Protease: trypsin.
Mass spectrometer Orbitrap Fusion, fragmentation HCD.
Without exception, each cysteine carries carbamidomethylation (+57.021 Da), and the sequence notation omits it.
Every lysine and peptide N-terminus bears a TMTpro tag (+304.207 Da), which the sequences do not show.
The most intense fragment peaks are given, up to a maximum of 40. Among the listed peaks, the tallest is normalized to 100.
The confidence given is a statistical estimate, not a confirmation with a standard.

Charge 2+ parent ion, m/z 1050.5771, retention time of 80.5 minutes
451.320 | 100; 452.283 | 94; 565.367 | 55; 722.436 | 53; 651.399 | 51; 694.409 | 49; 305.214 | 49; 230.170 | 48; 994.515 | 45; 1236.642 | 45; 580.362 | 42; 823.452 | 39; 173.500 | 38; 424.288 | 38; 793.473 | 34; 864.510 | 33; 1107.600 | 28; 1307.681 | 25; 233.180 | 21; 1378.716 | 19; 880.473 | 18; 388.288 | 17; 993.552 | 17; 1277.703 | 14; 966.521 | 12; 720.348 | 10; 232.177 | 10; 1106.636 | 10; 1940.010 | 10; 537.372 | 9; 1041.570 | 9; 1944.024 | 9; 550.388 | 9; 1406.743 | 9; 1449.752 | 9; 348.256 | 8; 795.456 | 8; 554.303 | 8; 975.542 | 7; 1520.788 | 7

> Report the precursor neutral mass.
2099.140 Da [(m/z − 1.00728) × 2].

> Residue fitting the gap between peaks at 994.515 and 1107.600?
The peaks are 113.085 apart, matching leucine or isoleucine (L/I) with residue mass 113.084.

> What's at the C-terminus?
Lysine, symbol K.

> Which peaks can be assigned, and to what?
y1 (451.320), y2 (580.362), y3 (651.399), y4 (722.436), y5 (793.473), y6 (864.510), y7 (993.552), y8 (1106.636), y10 (1277.703), y11 (1406.743), b1 (452.283), b2 (565.367), b3 (694.409), b4 (823.452), b5 (880.473), b6 (994.515), b7 (1107.600), b8 (1236.642), b9 (1307.681), b10 (1378.716), b11 (1449.752), b12 (1520.788), y7-H2O (975.542), a1 (424.288), a2 (537.372), a4 (795.456), a6 (966.521), p-H2O²⁺ (1041.570), cleaved tag (305.214)

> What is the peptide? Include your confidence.
#1 FLEEGNLEAAAAEK 99%

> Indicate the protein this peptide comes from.
Oxysterol-binding protein (Osbpl6, A6HMH4), residues 859 to 872.

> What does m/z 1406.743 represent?
Ion: y11. m/z: 1406.743. Corresponds to the last 11 residues (EGNLEAAAAEK), charge 1+.

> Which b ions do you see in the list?
b1, b2, b3, b4, b5, b6, b7, b8, b9, b10, b11 and b12.